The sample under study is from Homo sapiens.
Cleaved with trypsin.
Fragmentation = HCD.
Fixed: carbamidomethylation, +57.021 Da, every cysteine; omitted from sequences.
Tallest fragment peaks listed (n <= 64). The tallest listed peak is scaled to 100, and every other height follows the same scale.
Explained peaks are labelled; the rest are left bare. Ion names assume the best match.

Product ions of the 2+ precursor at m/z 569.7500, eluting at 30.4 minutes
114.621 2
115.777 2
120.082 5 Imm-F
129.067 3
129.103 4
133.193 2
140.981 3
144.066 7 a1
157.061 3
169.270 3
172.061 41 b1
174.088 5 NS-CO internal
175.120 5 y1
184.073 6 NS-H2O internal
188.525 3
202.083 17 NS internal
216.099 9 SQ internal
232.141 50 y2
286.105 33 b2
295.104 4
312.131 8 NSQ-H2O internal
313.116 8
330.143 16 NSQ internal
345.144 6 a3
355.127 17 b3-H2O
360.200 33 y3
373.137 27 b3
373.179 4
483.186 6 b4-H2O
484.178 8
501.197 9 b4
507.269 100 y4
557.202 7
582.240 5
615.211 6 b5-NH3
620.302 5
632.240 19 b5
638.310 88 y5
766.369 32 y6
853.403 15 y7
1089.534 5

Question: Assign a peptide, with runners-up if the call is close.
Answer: {"(ac)-ENSQMFQGR": 0.99}